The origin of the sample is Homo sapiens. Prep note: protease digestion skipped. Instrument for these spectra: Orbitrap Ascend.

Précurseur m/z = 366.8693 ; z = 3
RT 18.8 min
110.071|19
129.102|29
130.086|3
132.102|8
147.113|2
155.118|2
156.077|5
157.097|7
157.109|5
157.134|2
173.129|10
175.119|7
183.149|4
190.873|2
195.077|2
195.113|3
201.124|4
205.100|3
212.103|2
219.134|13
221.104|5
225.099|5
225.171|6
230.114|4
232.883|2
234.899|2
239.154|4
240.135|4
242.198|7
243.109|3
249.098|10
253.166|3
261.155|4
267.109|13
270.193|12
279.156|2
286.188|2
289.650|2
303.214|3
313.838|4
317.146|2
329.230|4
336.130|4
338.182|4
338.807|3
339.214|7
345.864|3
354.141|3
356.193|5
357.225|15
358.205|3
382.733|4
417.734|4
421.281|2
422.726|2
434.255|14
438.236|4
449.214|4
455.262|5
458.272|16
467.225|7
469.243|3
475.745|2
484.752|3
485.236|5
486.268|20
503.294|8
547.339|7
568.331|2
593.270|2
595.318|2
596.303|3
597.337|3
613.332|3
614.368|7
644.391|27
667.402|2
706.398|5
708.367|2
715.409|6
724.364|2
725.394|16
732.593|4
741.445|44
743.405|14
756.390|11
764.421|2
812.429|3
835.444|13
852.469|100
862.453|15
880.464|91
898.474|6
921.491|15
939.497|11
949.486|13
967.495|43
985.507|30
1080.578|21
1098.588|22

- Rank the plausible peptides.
  RISEKEHSL, probability 99%

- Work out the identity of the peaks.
  a7	852.469
b7	880.464
b8	967.495
precursor	1098.588
b4	486.268
imm. H	110.071
a4	458.272
b6-H2O	725.394
b3	357.225
b7-H2O	862.453
b6	743.405
b8-H2O	949.486
y2	219.134
b2	270.193
a8	939.497
y1	132.102
b3-H2O	339.214
a2	242.198
b5	614.368
y4-H2O	467.225
a6	715.409
y3	356.193
y4	485.236
y2-H2O	201.124
y3-H2O	338.182
a3	329.230
int(EHS-H2O)	336.130
int(EHS)	354.141
y5-NH3	596.303
y5	613.332
b5-NH3	597.337
b2-NH3	253.166
b4-NH3	469.243
y6-H2O	724.364
y5-H2O	595.318
Probably mixed in: KTQPPLMKR (3+, m/z 366.89): y1 175.119, y2 303.214, y3 434.255, b4 455.262, y4 547.339, y5 644.391, y6 741.445